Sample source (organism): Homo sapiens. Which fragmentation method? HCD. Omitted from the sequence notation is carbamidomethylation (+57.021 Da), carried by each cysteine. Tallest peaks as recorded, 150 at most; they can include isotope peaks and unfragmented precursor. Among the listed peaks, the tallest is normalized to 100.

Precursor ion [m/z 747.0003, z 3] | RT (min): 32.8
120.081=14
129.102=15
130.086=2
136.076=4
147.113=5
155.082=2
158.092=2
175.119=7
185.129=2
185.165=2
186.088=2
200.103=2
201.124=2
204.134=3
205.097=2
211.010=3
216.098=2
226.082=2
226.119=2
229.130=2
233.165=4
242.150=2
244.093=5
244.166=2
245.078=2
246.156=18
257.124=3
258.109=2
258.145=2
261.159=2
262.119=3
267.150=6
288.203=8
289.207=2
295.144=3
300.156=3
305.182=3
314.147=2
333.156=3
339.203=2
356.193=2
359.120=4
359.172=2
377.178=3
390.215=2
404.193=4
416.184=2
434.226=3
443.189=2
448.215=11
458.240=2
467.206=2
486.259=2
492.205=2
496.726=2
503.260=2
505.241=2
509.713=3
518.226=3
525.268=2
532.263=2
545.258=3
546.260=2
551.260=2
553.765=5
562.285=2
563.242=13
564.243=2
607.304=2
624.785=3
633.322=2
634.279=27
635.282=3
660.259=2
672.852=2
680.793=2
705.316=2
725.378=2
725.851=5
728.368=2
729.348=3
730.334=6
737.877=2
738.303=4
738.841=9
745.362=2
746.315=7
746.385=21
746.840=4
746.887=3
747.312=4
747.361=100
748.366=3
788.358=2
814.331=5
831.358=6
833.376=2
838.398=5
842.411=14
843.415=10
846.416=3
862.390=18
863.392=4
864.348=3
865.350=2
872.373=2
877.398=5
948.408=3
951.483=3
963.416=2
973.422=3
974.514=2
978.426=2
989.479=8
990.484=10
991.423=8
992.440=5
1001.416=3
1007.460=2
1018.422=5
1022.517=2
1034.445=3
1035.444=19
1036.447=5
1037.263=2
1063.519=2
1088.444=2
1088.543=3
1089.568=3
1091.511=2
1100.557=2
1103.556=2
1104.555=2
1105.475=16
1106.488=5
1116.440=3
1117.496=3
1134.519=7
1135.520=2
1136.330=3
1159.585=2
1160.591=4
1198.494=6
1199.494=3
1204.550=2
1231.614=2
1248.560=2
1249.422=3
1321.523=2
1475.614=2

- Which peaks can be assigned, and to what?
  - y1 +R, 175.12
- y2 +A, 246.16
- y4 +SD, 448.22
- y5 +D, 563.24
- y6 +A, 634.28
- y8 +DL, 862.39
- y9 +E, 991.42
- y10 +N, 1105.48
- y11 +V, 1204.55
- y19++, 1034.45
- b2 +(carb)-KG, 229.13
- b7, 831.36
- b7++, 416.18
- b8 +F, 978.43
- b9 +G, 1035.44
- b9++, 518.23
- b10 +V, 1134.52
- b11 +N, 1248.56
- b11++, 624.79
- y1-NH3, 158.09
- y4-NH3++, 216.10
- y7-H2O, 729.35
- y7-NH3, 730.33
- y9-H2O, 973.42
- y10-NH3, 1088.44
- b7-NH3, 814.33
- b9-NH3, 1018.42
- b9-NH3++, 509.71
- b10-NH3, 1117.50
- b12-NH3++, 680.79
- b13-NH3, 1475.61
- b13-NH3++, 738.30
- a9, 1007.46
- int(LA), 185.13
- int(FG), 205.10
- int(NE-H2O), 226.08
- int(NE), 244.09
- int(ED), 245.08
- int(DLA), 300.16
- int(NED), 359.12
- immonium F, 120.08
- y5 isotope, 564.24
- y6 isotope, 635.28
- y8 isotope, 863.39
- b9 isotope, 1036.45
- y10 isotope, 1106.49
- b10 isotope, 1135.52

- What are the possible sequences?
  (carb)-KGDRSEDFGVNEDLADSDAR
Confidence: very high, 98%
Other candidates: none found

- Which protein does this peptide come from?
  Annexin A1 (ANXA1, P04083), residues 185 to 204.

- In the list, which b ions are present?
  b2, b7, b8, b9, b10 and b11.

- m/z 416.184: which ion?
  The peak at m/z 416.184 is b7++: the first 7 residues (KGDRSED), charge 2+.

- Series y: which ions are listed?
  y1, y2, y4, y5, y6, y8, y9, y10, y11 and y19.